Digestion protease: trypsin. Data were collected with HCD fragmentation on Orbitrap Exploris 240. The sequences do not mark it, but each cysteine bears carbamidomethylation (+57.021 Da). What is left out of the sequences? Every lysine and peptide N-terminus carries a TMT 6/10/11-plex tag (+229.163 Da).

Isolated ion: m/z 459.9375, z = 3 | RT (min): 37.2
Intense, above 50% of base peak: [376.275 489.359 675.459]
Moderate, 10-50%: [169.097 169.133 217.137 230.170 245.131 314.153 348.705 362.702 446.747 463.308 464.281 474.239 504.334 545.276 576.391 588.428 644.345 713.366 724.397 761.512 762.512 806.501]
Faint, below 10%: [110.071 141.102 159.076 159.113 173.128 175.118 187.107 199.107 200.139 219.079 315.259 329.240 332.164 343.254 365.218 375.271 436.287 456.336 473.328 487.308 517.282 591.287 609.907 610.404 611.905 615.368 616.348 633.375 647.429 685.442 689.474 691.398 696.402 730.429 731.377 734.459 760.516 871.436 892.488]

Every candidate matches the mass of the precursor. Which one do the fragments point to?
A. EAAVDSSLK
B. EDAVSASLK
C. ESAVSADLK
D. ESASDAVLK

B, namely EDAVSASLK. b and y ion matches: 3 for A, 9 for B, 4 for C and 4 for D.

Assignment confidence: 99%
What each peak is: tag ion (230.170); y1 (376.275); b2 (474.239); y2 (489.359); a3 (517.282); b3 (545.276); y3 (576.391); a4 (616.348); b4 (644.345); y4 (647.429); b5-H2O (713.366); b5 (731.377); y5 (734.459); b7-H2O (871.436)